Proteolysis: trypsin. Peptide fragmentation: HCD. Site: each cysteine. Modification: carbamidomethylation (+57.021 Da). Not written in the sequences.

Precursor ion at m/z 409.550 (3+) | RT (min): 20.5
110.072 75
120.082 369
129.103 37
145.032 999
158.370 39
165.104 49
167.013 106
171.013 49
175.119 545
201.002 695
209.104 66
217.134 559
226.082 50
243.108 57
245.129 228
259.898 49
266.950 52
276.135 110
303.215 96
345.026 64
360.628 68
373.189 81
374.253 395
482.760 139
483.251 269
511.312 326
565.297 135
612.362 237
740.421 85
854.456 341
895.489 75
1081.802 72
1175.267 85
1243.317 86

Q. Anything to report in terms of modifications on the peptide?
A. Modifications to report: none.

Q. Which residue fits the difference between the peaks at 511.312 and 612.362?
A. The spacing comes out at 101.050. That corresponds to threonine (T), residue mass 101.048.

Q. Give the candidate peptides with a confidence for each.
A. PFQNQTHAKR (90%)

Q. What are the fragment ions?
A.
  110.072 H immonium
  120.082 F immonium
  175.119 y1
  209.104 int(HA)
  217.134 a2
  243.108 int(QN)
  245.129 b2
  276.135 int(FQ)
  303.215 y2
  373.189 b3
  374.253 y3
  482.760 y8-18(2+)
  483.251 y8-17(2+)
  511.312 y4
  565.297 y9(2+)
  612.362 y5
  740.421 y6
  854.456 y7